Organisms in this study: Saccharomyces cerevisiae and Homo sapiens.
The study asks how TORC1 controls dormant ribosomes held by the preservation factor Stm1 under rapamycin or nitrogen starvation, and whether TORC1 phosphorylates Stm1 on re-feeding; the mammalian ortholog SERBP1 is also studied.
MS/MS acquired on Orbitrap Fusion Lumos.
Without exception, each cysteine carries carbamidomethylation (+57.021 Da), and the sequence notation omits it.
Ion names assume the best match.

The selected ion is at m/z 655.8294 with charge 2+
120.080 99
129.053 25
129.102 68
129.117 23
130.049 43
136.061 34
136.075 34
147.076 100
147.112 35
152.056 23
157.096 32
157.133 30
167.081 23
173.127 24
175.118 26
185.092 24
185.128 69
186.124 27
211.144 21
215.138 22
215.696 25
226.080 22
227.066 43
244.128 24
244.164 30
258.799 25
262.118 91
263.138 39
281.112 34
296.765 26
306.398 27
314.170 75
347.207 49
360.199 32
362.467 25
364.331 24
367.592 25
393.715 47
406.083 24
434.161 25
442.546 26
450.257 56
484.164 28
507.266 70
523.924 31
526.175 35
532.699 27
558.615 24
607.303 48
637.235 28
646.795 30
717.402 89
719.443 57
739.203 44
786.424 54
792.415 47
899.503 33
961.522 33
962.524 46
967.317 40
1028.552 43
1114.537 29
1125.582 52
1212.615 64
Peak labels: 175.118 is y1, 360.199 is y3, 507.266 is y4, 717.402 is y6, 185.128 is b2, 314.170 is b3, 786.424 is y7-98, 393.715 is y7-98^2, 899.503 is y8-98, 450.257 is y8-98^2, 1028.552 is y9-98, 157.133 is a2, 120.080 is F immonium
Interpretation: LAELS[+79.9663]PIFANR
Conf.: near certain, 99%
PTMs: phosphorylation on S5 | Molecular formula: C56H92N15O19P | Intensity explained: 29% | Backbone bonds with an ion: 6 of 10 | Neutral mass: 1309.644 Da | Residues whose order the peaks leave open: L1-A2, L4-S5, P6-I7, A9-N10